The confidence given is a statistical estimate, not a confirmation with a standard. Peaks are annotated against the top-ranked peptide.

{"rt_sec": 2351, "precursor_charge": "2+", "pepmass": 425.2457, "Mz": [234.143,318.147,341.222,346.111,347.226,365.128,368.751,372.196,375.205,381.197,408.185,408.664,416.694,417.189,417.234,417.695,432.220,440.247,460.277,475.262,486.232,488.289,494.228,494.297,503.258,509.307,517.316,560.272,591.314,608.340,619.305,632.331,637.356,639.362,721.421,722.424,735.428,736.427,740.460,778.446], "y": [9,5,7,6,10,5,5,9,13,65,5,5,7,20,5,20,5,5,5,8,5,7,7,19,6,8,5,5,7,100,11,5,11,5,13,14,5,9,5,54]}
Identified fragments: 234.143 is y2 | 347.226 is y3 | 432.220 is GINF internal | 475.262 is a5 | 486.232 is b5-NH3 | 494.297 is y4 | 503.258 is b5 | 591.314 is y5-NH3 | 608.340 is y5 | 721.421 is y6 | 778.446 is y7
Best candidate: AGINFLSK
Match confidence: 0.99
Mods: none
Chemical formula: C39H64N10O11
Monoisotopic mass: 848.4756 Da
Mass error: +1.5 ppm
Matched intensity: 45%
Observed mass: 848.477 Da

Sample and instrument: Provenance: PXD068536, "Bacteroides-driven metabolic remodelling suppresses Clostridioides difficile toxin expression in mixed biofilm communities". Organism of origin: Phocaeicola dorei CL02T00C15. The digestion used trypsin. Instrument used: timsTOF Pro.